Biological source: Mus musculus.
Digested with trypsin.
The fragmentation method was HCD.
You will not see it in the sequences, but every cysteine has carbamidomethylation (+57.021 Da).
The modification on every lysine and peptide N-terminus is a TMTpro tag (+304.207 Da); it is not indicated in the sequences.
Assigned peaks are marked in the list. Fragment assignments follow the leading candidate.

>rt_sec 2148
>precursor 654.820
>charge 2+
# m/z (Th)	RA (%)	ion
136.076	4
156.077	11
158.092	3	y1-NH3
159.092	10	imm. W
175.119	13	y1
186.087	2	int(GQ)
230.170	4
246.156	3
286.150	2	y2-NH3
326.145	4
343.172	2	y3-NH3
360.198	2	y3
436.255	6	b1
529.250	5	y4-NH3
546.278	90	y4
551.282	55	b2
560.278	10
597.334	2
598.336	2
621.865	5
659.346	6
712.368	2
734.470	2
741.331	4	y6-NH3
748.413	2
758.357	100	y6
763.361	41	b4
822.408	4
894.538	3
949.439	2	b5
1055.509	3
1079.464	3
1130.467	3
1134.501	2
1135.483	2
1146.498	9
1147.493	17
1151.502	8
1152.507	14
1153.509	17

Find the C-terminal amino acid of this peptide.
Arginine, R.

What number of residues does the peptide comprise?
Number of residues: 8.

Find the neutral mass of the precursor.
That works out to 1307.625 Da: (m/z − 1.00728) × 2.

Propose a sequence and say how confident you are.
MDPDWGQR (prob. 98%)